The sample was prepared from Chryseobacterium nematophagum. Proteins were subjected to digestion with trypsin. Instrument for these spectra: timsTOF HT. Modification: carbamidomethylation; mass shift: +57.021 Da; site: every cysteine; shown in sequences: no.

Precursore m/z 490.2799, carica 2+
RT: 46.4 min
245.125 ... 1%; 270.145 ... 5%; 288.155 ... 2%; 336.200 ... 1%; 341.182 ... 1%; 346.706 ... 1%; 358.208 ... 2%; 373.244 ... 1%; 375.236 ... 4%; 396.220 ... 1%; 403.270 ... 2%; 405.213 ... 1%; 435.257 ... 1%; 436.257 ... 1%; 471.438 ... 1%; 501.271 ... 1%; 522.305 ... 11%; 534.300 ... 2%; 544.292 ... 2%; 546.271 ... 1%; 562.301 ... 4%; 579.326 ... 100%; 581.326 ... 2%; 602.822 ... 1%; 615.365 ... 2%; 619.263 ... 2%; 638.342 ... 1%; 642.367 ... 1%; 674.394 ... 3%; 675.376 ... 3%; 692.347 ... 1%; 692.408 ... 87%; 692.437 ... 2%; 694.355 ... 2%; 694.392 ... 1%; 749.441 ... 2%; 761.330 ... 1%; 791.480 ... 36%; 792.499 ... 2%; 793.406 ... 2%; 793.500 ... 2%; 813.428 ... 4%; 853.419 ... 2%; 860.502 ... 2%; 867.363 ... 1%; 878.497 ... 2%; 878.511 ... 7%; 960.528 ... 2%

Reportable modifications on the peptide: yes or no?
None.

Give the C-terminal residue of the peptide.
Arginine, written R.

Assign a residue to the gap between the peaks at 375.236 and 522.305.
The match is phenylalanine (F): gap 147.069, residue mass 147.068.

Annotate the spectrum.
579.326  y5
692.408  y6
791.480  y7
522.305  y4
878.511  y8
270.145  b3-H2O
375.236  y3
562.301  y5-NH3
674.394  y6-H2O
675.376  y6-NH3
288.155  b3
358.208  y3-NH3
860.502  y8-H2O
405.213  int GFLS
346.706  y6++
245.125  y2-NH3

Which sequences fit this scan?
TSVLGFLSR [0.99]

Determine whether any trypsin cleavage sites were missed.
The peptide contains none.

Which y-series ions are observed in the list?
y3, y4, y5, y6, y7 and y8.